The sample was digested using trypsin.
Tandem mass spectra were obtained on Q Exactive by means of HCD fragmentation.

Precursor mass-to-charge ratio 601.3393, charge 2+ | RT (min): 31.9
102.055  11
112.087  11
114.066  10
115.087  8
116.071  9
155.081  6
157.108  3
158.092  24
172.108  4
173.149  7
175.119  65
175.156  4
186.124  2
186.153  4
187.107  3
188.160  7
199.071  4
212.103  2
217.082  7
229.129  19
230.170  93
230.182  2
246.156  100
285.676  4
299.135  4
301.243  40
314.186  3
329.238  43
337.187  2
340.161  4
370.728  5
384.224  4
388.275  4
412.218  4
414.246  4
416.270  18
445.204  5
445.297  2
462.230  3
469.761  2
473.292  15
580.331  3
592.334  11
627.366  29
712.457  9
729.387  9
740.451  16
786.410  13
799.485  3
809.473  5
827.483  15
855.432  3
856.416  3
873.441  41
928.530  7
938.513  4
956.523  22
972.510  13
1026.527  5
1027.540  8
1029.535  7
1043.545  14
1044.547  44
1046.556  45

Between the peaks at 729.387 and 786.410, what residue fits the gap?
The gap is 57.023, which matches glycine (G), residue mass 57.021.

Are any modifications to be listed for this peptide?
Yes (a TMT 6/10/11-plex tag on the N-terminus).

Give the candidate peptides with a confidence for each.
- (tmt)-VSGPGLSEAR, 99%

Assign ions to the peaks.
246.156  y2
230.170  whole tag
175.119  y1
329.238  b1
873.441  y9
301.243  a1
627.366  b5
158.092  y1-17
956.523  b8
229.129  y2-17
416.270  b2
740.451  b6
473.292  b3
827.483  b7
786.410  y8
592.334  precursor-18^2
102.055  immonium E
112.087  immonium R-17
729.387  y7
712.457  a6
928.530  a8
217.082  internal SE
155.081  internal GP
809.473  b7-18
445.204  y4-17
299.135  internal SGPG
388.275  a2
199.071  internal SE-18
938.513  b8-18
462.230  y4
855.432  y9-18
856.416  y9-17
799.485  a7
157.108  y1-18
212.103  internal GPG
445.297  a3

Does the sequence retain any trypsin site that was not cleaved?
There are none.

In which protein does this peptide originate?
Filamin A (flna, I3KN85), residues 1952 to 1961.

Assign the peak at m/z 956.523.
You are looking at b8 at m/z 956.523, which corresponds to the first 8 residues (VSGPGLSE), charge 1+.

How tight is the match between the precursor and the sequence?
The mass error is -2.1 ppm, as the calculated m/z is 601.3405.